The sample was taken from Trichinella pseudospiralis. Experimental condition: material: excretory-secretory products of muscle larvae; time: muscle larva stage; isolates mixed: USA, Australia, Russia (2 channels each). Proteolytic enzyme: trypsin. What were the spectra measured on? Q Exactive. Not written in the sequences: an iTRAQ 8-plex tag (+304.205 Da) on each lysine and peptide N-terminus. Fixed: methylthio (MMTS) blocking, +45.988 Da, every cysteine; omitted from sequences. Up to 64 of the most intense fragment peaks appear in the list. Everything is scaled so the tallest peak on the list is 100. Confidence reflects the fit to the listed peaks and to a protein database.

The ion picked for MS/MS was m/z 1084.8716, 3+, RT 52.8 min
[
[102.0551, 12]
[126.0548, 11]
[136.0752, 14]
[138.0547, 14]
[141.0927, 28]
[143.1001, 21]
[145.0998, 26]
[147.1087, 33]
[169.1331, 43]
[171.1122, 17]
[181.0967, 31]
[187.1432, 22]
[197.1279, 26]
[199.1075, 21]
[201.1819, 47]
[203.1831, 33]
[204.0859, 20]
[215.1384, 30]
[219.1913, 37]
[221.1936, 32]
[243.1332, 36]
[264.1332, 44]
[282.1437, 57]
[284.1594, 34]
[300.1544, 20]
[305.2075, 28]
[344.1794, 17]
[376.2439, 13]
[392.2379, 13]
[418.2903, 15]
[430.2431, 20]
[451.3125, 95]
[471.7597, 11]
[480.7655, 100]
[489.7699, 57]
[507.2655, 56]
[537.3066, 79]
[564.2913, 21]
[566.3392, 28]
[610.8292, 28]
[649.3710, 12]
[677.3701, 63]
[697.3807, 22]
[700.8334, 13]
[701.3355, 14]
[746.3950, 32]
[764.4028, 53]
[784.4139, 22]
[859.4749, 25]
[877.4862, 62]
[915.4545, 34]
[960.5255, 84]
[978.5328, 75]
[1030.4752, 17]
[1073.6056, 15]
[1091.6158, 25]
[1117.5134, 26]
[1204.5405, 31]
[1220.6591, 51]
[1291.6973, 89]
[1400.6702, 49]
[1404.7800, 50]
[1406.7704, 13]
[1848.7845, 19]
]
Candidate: SDGLSLTLEALPTTCPVSSDMSMDK, probability 0.99
Modifications: only the fixed ones | Calculated mass: 3251.5895 Da | Mass error: +1.1 ppm | Bonds covered: 20 of 24 | Precursor neutral mass: 3251.593 Da | Order not shown by the fragments: P12-C15, P16-V17
Fragment assignments:
102.0551	Imm-E
169.1331	int PV-CO
171.1122	int GL
181.0967	int PT-H2O
187.1432	int LT-CO
197.1279	int PV
199.1075	int PT
215.1384	int LT
243.1332	int LE
282.1437	int PTT-H2O
284.1594	int PVS
300.1544	int PTT
305.2075	intact tag
344.1794	int TLE
392.2379	b1+
451.3125	y1+
507.2655	b2+
564.2913	b3+
566.3392	y2+
677.3701	b4+
697.3807	y3+
700.8334	y10++
701.3355	y10++ isotope
746.3950	b5-H2O+
764.4028	b5+
784.4139	y4+
859.4749	b6-H2O+
877.4862	b6+
915.4545	y5+
960.5255	b7-H2O+
978.5328	b7+
1030.4752	y6+
1073.6056	b8-H2O+
1091.6158	b8+
1117.5134	y7+
1204.5405	y8+
1220.6591	b9+
1291.6973	b10+
1400.6702	y10+
1404.7800	b11+
1848.7845	y14+